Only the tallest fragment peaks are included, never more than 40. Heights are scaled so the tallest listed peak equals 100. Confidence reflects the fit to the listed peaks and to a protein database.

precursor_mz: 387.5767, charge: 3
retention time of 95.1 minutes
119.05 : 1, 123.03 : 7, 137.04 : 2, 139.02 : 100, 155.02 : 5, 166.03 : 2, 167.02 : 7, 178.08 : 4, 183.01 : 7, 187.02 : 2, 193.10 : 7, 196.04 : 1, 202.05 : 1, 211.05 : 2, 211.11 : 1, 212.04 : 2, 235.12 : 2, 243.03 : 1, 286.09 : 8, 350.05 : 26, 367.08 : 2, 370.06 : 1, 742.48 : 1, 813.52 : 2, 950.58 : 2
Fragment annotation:
m/z 742.48: y6
m/z 813.52: y7 +A
m/z 950.58: y8 +H
Possible sequences:
#1 LPHAILRLDL - 0.90
Modifications: none | Elemental formula: C54H93N15O13 | Precursor mass error: +0.5 ppm | Explained intensity: 3% | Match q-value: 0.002 | Residues the ladder does not order: L1-P2, I5-L10

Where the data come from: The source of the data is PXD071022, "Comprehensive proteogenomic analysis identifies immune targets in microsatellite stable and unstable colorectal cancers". The sample was prepared from Homo sapiens. The experiment did not involve protease digestion of the sample. These spectra were measured on Orbitrap Ascend.